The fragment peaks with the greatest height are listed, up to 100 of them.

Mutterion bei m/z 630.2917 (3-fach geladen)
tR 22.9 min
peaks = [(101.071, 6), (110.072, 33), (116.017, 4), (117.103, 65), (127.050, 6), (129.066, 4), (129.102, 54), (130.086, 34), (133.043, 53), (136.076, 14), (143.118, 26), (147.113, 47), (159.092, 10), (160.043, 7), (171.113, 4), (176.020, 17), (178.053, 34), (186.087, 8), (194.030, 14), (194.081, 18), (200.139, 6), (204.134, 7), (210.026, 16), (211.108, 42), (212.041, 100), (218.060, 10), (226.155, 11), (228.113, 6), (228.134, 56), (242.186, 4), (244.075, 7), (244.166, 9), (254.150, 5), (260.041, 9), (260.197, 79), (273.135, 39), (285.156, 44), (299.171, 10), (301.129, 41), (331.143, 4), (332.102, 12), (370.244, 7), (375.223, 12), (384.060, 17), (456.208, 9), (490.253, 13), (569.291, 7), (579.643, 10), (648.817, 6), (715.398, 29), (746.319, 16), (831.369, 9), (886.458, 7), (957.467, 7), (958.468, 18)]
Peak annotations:
- y2, 260.20
- b2, 228.13
- y1-H2O, 129.10
- Imm-C(cam), 133.04
- y1, 147.11
- b3, 285.16
- b2-NH3, 211.11
- y1-NH3, 130.09
- y6, 715.40
- y13++, 746.32
- y4, 490.25
- y3, 375.22
- C[Carbamidomethyl]GN internal, 332.10
- QGI internal, 299.17
- PKDD internal, 456.21
- y15++, 831.37
- y8, 886.46
- PKDDL internal, 569.29
- Imm-Q, 101.07
- a2, 200.14
- GIC[Carbamidomethyl] internal, 331.14
- y2-H2O, 242.19
Plausible peptides:
1. VQGIC[Carbamidomethyl]GNC[Carbamidomethyl]NGNPKDDLK [high, 99%]
Formula: C75H125N25O28S2
Monoisotopic mass: 1887.8567 Da
Error: -1.8 ppm
Cleavages seen: 9 of 16
Neutral mass: 1887.853 Da
Stretches of unproven order: V1-Q2, C5-N9, G10-N11, P12-K13

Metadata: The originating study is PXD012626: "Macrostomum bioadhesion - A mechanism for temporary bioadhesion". Taxon: Macrostomum lignano. Sample details: strain: DV1; material: adhesive footprints. Protease for the digest: trypsin. Peptides were fragmented with HCD and the spectra were recorded on Q Exactive.